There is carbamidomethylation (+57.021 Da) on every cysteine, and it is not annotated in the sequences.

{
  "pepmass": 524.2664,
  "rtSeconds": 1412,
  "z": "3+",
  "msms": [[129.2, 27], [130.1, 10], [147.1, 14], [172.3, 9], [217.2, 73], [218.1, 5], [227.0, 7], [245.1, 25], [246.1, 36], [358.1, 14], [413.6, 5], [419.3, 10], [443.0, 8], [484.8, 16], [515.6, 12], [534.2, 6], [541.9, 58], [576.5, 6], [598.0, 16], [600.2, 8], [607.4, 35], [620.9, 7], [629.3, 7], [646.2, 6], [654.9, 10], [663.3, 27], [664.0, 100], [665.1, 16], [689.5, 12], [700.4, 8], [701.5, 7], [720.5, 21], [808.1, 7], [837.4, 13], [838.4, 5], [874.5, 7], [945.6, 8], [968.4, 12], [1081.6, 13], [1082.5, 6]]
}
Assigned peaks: y1 = 147.1 | y2 = 246.1 | y5 = 646.2 | y7 = 874.5 | y8 = 945.6 | y9(2+) = 541.9 | y10(2+) = 607.4 | y11(2+) = 664.0 | y12(2+) = 720.5 | b2 = 245.1 | b3 = 358.1 | b9 = 1081.6 | b11(2+) = 663.3 | y5-NH3 = 629.3 | b2-H2O = 227.0 | a2 = 217.2
Candidate sequences:
1. MLLMHANNREDVK - confident
Calculated monoisotopic mass: 1569.7756 Da | Share of listed intensity explained: 65% | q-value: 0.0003 | Protein: Elongation factor G (fusA, A9W4P8) | Residues: 355-367 | Organism: Methylorubrum extorquens | Observed mass: 1569.777 Da

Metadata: Biological source: Methylorubrum extorquens PA1. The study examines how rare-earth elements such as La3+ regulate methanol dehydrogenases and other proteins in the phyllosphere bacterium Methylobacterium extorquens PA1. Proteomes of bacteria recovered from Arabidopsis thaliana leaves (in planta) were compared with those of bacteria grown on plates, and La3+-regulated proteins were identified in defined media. Recorded for this sample: strain: PA1; material: bacterial cells. Protein cleavage by trypsin. MS/MS on Orbitrap Fusion, fragmentation by HCD. The fragment scans are low resolution (about ±0.5 m/z).